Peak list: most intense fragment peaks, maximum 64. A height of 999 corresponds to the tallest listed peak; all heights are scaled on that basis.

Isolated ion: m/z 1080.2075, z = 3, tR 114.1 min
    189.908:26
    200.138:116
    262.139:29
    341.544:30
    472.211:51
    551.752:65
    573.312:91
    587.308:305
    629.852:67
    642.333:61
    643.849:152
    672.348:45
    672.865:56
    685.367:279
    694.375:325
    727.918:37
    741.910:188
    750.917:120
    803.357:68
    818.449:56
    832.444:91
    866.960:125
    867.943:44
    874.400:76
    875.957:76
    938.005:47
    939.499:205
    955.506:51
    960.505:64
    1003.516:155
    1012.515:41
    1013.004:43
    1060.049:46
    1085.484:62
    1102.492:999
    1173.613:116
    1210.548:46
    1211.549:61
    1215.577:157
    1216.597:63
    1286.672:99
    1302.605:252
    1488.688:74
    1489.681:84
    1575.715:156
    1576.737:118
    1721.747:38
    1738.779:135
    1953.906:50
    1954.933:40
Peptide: NIGSNRPLSPHITIYSWSLPMAMSIC[Carbamidomethyl]HR
Reliability: near certain
Could also be: none
Modifications: carbamidomethylation on C26; Chemical formula: C142H224N42O39S3; Intensity explained: 79%; Bond coverage: 14 of 27; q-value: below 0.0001; Species: Homo sapiens; Measured neutral mass: 3237.601 Da
Fragment assignments:
1102.492 → y9
694.375 → b13++
587.308 → b11++
685.367 → b13-H2O++
1302.605 → y11
939.499 → b9
741.910 → b14-H2O++
1215.577 → y10
1575.715 → y13
1003.516 → b18-H2O++
643.849 → b12++
1738.779 → y14
866.960 → b16-H2O++
750.917 → b14++
200.138 → a2
1173.613 → b11
832.444 → b15++
1489.681 → y12 isotope
875.957 → b16++
874.400 → y7
1488.688 → y12
803.357 → y6
551.752 → y9++
642.333 → b6
472.211 → y3
1060.049 → b19-H2O++
1012.515 → b18++
1721.747 → y14-NH3

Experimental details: The sample analysed here came from Homo sapiens. The sample: material: retinal pigment epithelium, organelle-enriched fraction; clinical group: no AMD (Minnesota Grading System stage 1). The proteins had been digested by trypsin. Spectra were acquired on Orbitrap Fusion Lumos.